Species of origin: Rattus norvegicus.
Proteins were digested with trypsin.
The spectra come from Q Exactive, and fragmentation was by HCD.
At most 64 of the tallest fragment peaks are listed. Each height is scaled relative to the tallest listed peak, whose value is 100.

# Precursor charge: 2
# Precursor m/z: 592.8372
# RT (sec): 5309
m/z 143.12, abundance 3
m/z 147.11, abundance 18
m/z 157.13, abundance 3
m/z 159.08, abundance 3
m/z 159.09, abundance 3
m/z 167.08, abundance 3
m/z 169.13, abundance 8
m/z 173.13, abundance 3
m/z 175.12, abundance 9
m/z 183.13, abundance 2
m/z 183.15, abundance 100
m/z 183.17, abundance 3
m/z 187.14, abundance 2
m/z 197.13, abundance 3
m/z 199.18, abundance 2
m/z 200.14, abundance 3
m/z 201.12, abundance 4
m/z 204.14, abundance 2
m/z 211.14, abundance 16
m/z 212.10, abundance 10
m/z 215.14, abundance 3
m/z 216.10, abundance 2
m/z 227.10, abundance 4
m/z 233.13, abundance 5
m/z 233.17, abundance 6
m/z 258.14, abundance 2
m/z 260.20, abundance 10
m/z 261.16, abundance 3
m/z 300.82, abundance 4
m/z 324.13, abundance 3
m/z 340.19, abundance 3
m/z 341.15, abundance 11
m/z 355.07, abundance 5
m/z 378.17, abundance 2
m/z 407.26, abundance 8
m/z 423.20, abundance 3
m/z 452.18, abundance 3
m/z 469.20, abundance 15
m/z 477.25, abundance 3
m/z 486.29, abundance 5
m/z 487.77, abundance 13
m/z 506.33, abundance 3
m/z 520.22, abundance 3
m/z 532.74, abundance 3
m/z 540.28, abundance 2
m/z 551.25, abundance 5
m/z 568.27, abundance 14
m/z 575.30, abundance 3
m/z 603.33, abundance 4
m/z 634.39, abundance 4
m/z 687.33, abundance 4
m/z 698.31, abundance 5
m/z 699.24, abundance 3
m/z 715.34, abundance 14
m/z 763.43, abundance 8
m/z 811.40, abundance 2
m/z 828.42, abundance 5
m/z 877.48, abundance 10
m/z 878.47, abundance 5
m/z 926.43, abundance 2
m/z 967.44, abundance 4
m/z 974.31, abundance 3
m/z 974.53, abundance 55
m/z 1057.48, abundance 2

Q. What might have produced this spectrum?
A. PIPNEQVFIK
Posterior probability: 99%
Other candidates: n/a

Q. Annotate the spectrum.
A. 147.11 [y1+], 260.20 [y2+], 407.26 [y3+], 506.33 [y4+], 634.39 [y5+], 763.43 [y6+], 877.48 [y7+], 974.53 [y8+], 487.77 [y8++], 211.14 [b2+], 183.15 [a2+], 212.10 [internal-PN], 233.17 [internal-FI-CO], 261.16 [internal-FI], 341.15 [internal-PNE], 469.20 [internal-PNEQ], 568.27 [internal-PNEQV], 715.34 [internal-PNEQVF]

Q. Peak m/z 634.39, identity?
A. At m/z 634.39: y5+, corresponding to the last 5 residues (QVFIK), charge 1+.

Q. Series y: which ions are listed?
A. y1, y2, y3, y4, y5, y6, y7 and y8.

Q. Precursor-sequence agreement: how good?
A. m/z calculated: 592.8373. Resulting error: -0.2 ppm.

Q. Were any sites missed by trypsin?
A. There are none.